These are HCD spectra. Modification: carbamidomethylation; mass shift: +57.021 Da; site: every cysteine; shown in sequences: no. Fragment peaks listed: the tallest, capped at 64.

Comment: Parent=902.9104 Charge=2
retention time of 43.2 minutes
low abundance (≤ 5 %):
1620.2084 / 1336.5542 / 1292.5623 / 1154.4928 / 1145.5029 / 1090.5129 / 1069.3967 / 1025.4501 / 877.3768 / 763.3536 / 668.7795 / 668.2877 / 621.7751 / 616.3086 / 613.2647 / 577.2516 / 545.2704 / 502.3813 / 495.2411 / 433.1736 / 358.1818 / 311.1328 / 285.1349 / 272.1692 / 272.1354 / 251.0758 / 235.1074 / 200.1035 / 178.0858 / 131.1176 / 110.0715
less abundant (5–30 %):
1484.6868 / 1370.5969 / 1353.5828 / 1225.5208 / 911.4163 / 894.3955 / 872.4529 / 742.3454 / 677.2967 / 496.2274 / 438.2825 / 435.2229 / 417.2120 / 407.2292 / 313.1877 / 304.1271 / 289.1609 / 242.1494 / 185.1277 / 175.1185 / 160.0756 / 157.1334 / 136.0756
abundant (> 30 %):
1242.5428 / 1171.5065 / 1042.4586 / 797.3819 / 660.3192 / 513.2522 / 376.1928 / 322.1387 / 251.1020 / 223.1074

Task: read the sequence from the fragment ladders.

The 2+ precursor at m/z 902.9104 corresponds to a neutral mass of 1803.806 Da.

y series, C-terminal end first, starting from the mass of water plus a proton (19.018):
y1 175.1185: +156.1007 = R
y2 289.1609: +114.0424 = N
y3 376.1928: +87.0319 = S
y4 513.2522: +137.0594 = H
y5 660.3192: +147.0670 = F
y6 797.3819: +137.0627 = H
y7 911.4163: +114.0344 = N
y8 1042.4586: +131.0423 = M
y9 1171.5065: +129.0479 = E
y10 1242.5428: +71.0363 = A
y11 1370.5969: +128.0541 = Q
Taking the last y ion from MH+ leaves 434.22 = a gap (residues unknown)

We read the b series from the N-terminus, starting from a proton (1.007):
b2 251.1020: +250.0947 = a gap that could be S + Y
b3 322.1387: +71.0367 = A
b4 435.2229: +113.0842 = L/I
b? 763.3536: +328.1307 = a gap (residues unknown)
b? 894.3955: +131.0419 = M
b? 1145.5029: +251.1074 = a gap that could be H + N
b? 1292.5623: +147.0594 = F

Combined: [gap 250.0947]ALQAEMNHFHSNR. These steps give only the mass of each gap. Mass does not tell L from I, so L stands for either.

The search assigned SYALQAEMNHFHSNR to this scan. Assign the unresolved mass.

- SY: calculated 250.095, observed 250.0947
Its calculated mass is 1803.811 Da, and the precursor gives 1803.806.

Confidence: 99%
Peaks accounted for: 175.1185 -> y(1); 289.1609 -> y(2); 376.1928 -> y(3); 513.2522 -> y(4); 660.3192 -> y(5); 797.3819 -> y(6); 911.4163 -> y(7); 1042.4586 -> y(8); 1171.5065 -> y(9); 1242.5428 -> y(10); 621.7751 -> y(10) 2+; 1370.5969 -> y(11); 742.3454 -> y(12) 2+; 251.1020 -> b(2); 322.1387 -> b(3); 435.2229 -> b(4); 763.3536 -> b(7); 894.3955 -> b(8); 1145.5029 -> b(10); 1292.5623 -> b(11); 272.1354 -> y(2)-NH3; 358.1818 -> y(3)-H2O; 495.2411 -> y(4)-H2O; 496.2274 -> y(4)-NH3; 577.2516 -> y(9)-H2O 2+; 1225.5208 -> y(10)-NH3; 613.2647 -> y(10)-NH3 2+; 1353.5828 -> y(11)-NH3; 677.2967 -> y(11)-NH3 2+; 304.1271 -> b(3)-H2O; 417.2120 -> b(4)-H2O; 545.2704 -> b(5)-H2O; 616.3086 -> b(6)-H2O; 877.3768 -> b(8)-NH3; 223.1074 -> a(2); 407.2292 -> a(4); 157.1334 -> internal AL-CO; 185.1277 -> internal AL; 200.1035 -> internal QA; 235.1074 -> internal YA; 242.1494 -> internal LQ; 285.1349 -> internal HF; 313.1877 -> internal ALQ; 110.0715 -> immonium H; 136.0756 -> immonium Y